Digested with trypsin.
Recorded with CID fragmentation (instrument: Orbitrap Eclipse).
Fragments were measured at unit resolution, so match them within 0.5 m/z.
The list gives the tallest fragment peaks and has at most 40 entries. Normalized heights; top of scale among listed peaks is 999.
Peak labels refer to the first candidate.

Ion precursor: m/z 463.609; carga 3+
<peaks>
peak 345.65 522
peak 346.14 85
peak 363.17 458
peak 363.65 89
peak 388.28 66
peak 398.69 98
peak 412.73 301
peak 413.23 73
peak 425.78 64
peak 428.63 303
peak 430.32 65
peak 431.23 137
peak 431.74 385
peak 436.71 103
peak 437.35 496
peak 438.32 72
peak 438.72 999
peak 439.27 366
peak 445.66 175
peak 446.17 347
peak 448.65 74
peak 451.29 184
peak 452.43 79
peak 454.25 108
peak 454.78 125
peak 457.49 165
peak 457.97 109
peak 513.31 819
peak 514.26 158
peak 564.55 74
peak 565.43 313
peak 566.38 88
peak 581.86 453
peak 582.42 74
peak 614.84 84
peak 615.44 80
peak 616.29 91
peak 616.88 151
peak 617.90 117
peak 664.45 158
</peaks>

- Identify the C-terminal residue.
  Lysine, K.

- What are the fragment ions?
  [(451.29, "y1"), (565.43, "y2"), (664.45, "y3"), (438.72, "y5++"), (513.31, "b2"), (363.17, "b4++"), (412.73, "b5++"), (582.42, "a3"), (514.26, "b2 13C"), (566.38, "y2 13C")]

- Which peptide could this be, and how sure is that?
  - [+304.2071]-AHPDVNK[+304.2071] - 0.90

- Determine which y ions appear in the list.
  y1, y2, y3 and y5.

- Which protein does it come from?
  Aldehyde dehydrogenase (KY5_5045c, A0A291QF28), residues 226 to 232.

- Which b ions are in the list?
  b2, b4 and b5.

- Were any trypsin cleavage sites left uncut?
  It has none.